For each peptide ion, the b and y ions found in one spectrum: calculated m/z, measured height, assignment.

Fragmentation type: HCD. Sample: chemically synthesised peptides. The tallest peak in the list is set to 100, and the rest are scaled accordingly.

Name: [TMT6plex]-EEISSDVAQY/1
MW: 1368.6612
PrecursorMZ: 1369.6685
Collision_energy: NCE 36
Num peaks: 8
359.21 36 b1
488.26 91 b2
601.34 30 b3
688.37 18 b4
775.40 7 b5
890.43 100 b6
989.50 13 b7
1060.54 7 b8

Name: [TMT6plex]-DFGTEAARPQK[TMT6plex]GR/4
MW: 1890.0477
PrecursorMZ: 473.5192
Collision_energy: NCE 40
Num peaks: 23
175.12 88 y1
232.14 13 y2
272.17 8 y5^3
345.20 90 b1
371.57 40 y8^3
407.76 100 y5^2
414.58 7 y9^3
467.27 10 y11^3
492.27 57 b2
516.29 50 y12^3
539.28 9 b8^2
549.29 93 b3
556.85 17 y8^2
572.99 26 b12^3
621.37 17 y9^2
650.33 44 b4
671.89 13 y10^2
700.40 48 y11^2
773.94 26 y12^2
779.38 44 b5
814.51 18 y5
850.41 16 b6
921.45 7 b7

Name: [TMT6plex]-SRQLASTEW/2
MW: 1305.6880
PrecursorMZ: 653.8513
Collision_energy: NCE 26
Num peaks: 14
205.10 12 y1
334.14 3 y2
357.73 3 b4^2
393.25 5 b5^2
435.19 1 y3
436.76 5 b6^2
487.29 9 b7^2
522.22 1 y4
551.81 100 b8^2
601.36 1 b3
714.45 2 b4
785.48 4 b5
973.56 5 b7
1102.61 12 b8